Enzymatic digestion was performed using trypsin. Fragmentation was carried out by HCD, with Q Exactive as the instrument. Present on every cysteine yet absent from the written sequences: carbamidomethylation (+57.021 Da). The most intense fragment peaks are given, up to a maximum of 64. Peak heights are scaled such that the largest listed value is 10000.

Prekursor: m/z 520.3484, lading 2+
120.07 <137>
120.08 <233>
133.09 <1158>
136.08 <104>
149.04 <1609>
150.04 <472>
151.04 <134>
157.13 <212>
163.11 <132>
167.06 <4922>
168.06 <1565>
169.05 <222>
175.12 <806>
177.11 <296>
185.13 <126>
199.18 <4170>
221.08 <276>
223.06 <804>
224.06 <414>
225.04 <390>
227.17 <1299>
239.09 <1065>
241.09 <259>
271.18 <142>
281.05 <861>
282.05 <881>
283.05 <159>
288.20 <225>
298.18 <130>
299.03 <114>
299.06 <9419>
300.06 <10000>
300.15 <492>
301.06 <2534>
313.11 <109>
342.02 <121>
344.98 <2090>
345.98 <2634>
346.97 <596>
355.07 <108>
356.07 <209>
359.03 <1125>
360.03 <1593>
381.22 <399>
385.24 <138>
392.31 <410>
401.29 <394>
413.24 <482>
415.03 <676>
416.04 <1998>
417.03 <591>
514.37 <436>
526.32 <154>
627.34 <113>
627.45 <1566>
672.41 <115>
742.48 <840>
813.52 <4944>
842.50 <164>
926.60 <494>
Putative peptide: LIADLLLLR [99%]
Mods: none
Explained intensity: 24%
Cleavages seen: 8 of 8
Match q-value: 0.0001
Peak assignments: 175.12 = y_1 | 288.20 = y_2 | 401.29 = y_3 | 514.37 = y_4 | 627.45 = y_5 | 742.48 = y_6 | 813.52 = y_7 | 926.60 = y_8 | 227.17 = b_2 | 413.24 = b_4 | 526.32 = b_5 | 271.18 = y_2-NH3 | 199.18 = a_2 | 385.24 = a_4